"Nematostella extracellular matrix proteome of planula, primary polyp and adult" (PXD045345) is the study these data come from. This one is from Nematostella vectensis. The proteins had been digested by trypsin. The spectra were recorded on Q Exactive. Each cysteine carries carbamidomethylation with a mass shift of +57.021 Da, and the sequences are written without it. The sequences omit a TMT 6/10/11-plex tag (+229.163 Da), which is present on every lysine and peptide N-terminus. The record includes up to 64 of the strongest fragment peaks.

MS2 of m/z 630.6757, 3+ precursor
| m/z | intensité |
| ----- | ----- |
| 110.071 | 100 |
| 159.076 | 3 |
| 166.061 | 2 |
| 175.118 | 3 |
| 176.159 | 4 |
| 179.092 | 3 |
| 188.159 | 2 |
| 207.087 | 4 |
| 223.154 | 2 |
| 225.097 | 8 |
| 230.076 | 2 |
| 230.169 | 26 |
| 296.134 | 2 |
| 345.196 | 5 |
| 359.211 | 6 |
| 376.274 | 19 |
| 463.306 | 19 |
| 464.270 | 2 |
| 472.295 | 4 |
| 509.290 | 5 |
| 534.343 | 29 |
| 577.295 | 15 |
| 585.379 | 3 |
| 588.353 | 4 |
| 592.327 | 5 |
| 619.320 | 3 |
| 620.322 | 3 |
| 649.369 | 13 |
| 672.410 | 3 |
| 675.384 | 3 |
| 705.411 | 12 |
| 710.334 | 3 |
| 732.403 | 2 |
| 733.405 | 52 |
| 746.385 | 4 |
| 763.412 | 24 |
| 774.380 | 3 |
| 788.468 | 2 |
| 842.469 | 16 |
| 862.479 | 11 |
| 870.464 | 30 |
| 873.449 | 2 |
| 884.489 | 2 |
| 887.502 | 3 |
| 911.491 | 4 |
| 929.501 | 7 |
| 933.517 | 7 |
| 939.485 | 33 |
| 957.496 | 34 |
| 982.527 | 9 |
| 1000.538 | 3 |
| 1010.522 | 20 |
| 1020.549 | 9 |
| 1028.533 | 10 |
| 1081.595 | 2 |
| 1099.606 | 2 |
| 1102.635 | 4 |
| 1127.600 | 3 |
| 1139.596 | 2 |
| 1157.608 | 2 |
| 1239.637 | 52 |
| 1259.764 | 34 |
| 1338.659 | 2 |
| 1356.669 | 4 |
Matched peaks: 110.07 [immonium H], 159.08 [internal SA], 207.09 [internal HS-H2O], 223.15 [y2-H2O++], 225.10 [internal HS], 230.08 [internal ND], 230.17 [intact tag], 296.13 [internal HSA], 345.20 [b1+], 376.27 [y1+], 463.31 [y2+], 464.27 [a2+], 534.34 [y3+], 592.33 [a3+], 620.32 [b3+], 649.37 [y4+], 705.41 [a4+], 733.41 [b4+], 746.39 [y5-NH3+], 763.41 [y5+], 842.47 [a5+], 862.48 [y6+], 870.46 [b5+], 929.50 [a6+], 933.52 [y7+], 939.49 [b6-H2O+], 957.50 [b6+], 1000.54 [a7+], 1010.52 [b7-H2O+], 1020.55 [y8+], 1028.53 [b7+], 1099.61 [a8+], 1127.60 [b8+], 1139.60 [y9-H2O+], 1157.61 [y9+], 1338.66 [b10-H2O+], 1356.67 [b10+]
Best hit: DFQIHSAVNDASK (confidence 99%)
Calculated monoisotopic mass: 1889.0049 Da
Share of listed intensity explained: 74%
Cleavages seen: 11 of 12
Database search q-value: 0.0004
Neutral mass: 1889.005 Da